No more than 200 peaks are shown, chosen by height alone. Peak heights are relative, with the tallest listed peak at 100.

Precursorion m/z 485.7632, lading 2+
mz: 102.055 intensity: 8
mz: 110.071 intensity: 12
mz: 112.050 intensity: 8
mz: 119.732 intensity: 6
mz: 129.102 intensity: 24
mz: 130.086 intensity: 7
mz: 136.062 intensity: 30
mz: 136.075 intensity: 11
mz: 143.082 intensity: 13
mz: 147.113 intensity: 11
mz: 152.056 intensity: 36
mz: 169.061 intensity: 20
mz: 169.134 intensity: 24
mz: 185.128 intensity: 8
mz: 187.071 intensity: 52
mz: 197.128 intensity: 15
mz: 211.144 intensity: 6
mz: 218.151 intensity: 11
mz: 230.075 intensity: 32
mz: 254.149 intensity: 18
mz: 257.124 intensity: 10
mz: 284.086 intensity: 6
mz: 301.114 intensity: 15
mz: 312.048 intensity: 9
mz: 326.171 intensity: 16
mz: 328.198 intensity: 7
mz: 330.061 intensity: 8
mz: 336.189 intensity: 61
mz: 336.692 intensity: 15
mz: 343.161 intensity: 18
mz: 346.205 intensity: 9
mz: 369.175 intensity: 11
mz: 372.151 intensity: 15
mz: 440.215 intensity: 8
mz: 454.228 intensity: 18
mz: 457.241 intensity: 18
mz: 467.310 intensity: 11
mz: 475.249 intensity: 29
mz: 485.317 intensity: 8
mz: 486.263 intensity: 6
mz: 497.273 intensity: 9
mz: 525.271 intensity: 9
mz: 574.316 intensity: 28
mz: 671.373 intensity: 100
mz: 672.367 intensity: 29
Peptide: EGIPVEQAK, very high
PTMs: none
Precursor error: -1.3 ppm
Bonds covered: 7 of 8
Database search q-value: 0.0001
Protein's organism: Cupriavidus metallidurans
Neutral mass: 969.512 Da
Residues the ladder does not order: E1-G2
Assignments:
m/z 671.37: y6
m/z 336.19: y6++
m/z 187.07: b2
m/z 475.25: y4
m/z 574.32: y5
m/z 129.10: y1-H2O
m/z 169.13: int PV-CO
m/z 169.06: b2-H2O
m/z 454.23: int PVEQ
m/z 457.24: y4-H2O
m/z 326.17: int PVE
m/z 336.69: y6++ M+1
m/z 197.13: int PV
m/z 218.15: y2
m/z 147.11: y1
m/z 346.21: y3
m/z 102.06: a1
m/z 130.09: y1-NH3
m/z 328.20: y3-H2O
m/z 211.14: int IP

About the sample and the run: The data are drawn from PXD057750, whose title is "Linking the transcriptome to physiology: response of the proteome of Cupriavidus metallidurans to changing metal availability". The sample originates from Cupriavidus metallidurans CH34. The sample: medium: Tris-buffered mineral salt medium with sodium gluconate. Proteins were proteolysed with trypsin. MS/MS on Orbitrap Exploris 480, fragmentation by HCD.